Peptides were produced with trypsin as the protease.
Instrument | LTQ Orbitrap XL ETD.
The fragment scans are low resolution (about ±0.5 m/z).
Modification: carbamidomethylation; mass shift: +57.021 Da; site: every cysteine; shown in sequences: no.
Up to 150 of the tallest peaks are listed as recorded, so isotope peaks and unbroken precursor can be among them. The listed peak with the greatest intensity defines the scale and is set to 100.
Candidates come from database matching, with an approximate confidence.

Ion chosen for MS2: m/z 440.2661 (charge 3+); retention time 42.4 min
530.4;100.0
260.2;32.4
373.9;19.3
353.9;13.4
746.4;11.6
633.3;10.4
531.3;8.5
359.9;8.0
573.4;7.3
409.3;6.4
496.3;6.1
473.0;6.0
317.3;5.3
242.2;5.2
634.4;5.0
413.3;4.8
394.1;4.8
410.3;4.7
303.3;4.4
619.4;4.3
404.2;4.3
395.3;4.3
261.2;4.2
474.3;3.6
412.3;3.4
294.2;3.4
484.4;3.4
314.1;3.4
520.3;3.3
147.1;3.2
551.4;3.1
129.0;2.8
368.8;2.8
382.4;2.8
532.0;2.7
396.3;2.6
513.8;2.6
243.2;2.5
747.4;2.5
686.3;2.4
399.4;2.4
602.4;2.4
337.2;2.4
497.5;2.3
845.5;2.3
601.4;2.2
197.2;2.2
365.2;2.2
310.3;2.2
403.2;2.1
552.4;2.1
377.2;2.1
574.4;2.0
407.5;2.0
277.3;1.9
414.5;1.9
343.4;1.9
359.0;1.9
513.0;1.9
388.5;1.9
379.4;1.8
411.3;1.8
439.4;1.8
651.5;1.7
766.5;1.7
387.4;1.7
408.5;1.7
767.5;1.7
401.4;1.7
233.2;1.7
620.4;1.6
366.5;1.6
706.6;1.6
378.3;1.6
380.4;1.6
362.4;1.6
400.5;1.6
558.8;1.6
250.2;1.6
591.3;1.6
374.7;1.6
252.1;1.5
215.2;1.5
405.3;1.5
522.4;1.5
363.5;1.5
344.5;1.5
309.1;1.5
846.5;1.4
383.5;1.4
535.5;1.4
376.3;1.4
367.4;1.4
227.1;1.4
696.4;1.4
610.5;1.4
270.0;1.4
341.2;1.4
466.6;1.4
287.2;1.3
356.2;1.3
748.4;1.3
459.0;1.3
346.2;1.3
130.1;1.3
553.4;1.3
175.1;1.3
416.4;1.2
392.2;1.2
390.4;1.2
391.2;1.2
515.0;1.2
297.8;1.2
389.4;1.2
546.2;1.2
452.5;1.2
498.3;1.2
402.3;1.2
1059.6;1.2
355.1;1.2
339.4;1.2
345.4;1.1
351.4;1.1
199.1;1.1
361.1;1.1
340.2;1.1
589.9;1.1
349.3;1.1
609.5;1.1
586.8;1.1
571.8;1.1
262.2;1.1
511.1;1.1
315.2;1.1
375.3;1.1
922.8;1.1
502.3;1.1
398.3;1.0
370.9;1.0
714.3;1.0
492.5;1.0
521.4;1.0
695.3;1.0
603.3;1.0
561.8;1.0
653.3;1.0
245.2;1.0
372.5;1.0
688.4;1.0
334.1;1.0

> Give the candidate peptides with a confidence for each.
HRPEIIVVDLK
Estimated confidence: confident, 99%
Runners-up: nothing close

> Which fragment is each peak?
y1 = 147.1, y2-H2O = 242.2, y2 = 260.2, b2 = 294.2, b5²⁺ = 317.3, b9³⁺ = 353.9, b6²⁺ = 373.9, y4 = 474.3, b4 = 520.3, b4+i = 521.4, b9²⁺ = 530.4, y5 = 573.4, y5+i = 574.4, b5 = 633.3, b5+i = 634.4, b6 = 746.4, b6+i = 747.4, b7 = 845.5, b7+i = 846.5